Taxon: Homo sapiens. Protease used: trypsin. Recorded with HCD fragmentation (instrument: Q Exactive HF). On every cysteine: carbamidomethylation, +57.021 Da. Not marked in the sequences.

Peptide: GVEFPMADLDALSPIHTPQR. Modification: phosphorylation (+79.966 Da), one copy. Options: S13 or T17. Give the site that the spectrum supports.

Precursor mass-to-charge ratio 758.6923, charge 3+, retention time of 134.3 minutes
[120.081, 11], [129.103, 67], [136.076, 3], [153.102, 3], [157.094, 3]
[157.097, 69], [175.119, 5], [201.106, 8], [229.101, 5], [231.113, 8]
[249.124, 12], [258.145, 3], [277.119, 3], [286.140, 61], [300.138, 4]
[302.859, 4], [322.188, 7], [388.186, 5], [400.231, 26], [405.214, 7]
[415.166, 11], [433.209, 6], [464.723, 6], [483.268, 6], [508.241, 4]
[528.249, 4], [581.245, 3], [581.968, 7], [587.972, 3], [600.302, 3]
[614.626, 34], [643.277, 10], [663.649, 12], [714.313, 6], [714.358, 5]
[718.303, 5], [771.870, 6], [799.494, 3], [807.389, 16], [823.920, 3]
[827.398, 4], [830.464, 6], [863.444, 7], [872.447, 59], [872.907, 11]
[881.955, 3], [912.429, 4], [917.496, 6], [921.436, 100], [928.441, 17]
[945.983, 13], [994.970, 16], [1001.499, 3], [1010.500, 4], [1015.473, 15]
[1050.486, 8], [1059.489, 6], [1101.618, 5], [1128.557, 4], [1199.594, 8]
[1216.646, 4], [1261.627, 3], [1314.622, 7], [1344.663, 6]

Modified at T17: GVEFPMADLDALSPIHT(ph)PQR. y7++ at 464.723, y5 at 718.303 and y7 at 928.441 can be matched with the modification on T17, but not with it on S13.

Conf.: 0.99
Peak assignments: 175.12 y1 | 400.23 y3 | 581.25 y4 | 718.30 y5 | 928.44 y7 | 464.72 y7++ | 1015.47 y8 | 508.24 y8++ | 1128.56 y9 | 1199.59 y10 | 600.30 y10++ | 1314.62 y11 | 714.36 y12++ | 771.87 y13++ | 807.39 y14++ | 872.91 y15++ | 921.44 y16++ | 994.97 y17++ | 663.65 y17+++ | 1059.49 y18++ | 157.10 b2 | 286.14 b3 | 433.21 b4 | 1050.49 b19++ | 483.27 y4-H3PO4 | 830.46 y7-H3PO4 | 917.50 y8-H3PO4 | 1101.62 y10-H3PO4 | 1216.65 y11-H3PO4 | 823.92 y15-H3PO4++ | 872.45 y16-H3PO4++ | 912.43 y16-H2O++ | 945.98 y17-H3PO4++ | 1010.50 y18-H3PO4++ | 1001.50 b19-H3PO4++ | 129.10 a2 | 258.15 a3 | 405.21 a4 | 201.11 int(PM-CO) | 229.10 int(PM) | 249.12 int(EF-CO) | 277.12 int(EF) | 300.14 int(PMA) | 415.17 int(PMAD) | 528.25 int(PMADL) | 643.28 int(PMADLD) | 120.08 imm. F